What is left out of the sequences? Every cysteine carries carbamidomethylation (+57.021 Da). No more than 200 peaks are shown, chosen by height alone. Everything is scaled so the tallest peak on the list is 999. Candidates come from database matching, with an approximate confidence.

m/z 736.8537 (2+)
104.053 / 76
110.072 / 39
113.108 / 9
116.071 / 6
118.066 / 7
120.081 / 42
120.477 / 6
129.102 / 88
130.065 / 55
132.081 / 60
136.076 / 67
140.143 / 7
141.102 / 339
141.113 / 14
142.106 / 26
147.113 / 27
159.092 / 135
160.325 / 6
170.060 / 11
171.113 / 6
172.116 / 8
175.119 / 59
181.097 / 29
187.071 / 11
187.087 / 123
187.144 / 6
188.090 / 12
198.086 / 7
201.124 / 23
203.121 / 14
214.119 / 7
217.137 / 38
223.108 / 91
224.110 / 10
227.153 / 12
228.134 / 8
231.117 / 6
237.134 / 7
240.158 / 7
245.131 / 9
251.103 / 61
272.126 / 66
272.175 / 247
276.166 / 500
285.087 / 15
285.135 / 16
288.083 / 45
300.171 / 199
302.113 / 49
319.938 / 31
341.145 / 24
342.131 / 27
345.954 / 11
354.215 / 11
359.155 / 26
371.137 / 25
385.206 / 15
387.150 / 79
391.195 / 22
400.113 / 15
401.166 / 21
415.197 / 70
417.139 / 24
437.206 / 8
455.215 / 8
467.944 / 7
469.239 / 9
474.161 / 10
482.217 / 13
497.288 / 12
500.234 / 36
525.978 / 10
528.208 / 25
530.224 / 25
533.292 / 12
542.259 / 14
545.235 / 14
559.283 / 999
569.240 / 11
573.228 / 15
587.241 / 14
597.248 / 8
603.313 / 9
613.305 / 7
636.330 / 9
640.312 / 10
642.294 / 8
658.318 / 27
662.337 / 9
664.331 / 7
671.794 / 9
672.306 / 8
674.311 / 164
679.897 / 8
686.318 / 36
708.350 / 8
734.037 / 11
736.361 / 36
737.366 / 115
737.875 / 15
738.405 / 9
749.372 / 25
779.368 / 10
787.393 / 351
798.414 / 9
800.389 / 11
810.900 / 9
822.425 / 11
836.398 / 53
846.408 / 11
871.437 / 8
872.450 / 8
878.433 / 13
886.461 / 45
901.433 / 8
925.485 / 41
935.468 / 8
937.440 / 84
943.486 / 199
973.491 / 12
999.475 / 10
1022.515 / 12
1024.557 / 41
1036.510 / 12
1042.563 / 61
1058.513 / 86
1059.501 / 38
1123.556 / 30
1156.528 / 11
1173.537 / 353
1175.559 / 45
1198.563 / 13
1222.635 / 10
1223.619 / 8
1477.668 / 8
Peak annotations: immonium W 159.092 | y1 175.119 | int AD 187.071 | int DGV 272.126 | a2 272.175 | y2 276.166 | int DDG 288.083 | b2 300.171 | int WD 302.113 | int DGVI 385.206 | int DDGV 387.150 | y3 391.195 | b3 415.197 | int WDD 417.139 | int WDDG 474.161 | b4 530.224 | y5-NH3 542.259 | y5 559.283 | b5-H2O 569.240 | b5 587.241 | a6 658.318 | y12-NH3²⁺ 671.794 | y6 674.311 | b6 686.318 | y7 787.393 | y8 886.461 | y9 943.486 | y10 1058.513 | y11 1173.537
Potential peptides:
* LWDDGVIDPADTR (0.99)
Chemical formula: C64H97N17O23; Backbone bonds with an ion: 10 of 12; Source protein: methylcrotonoyl-CoA carboxylase (NEMVEDRAFT_v1g204823, A7S0B5); Location: 478-490; Taxon: Nematostella vectensis; Observed mass: 1471.693 Da

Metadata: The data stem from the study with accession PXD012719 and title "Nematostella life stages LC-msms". Species sampled: Nematostella vectensis. The digesting enzyme was trypsin. Instrument | Q Exactive. Multiply charged fragments may be listed at their singly charged m/z, since the data were charge-deconvoluted.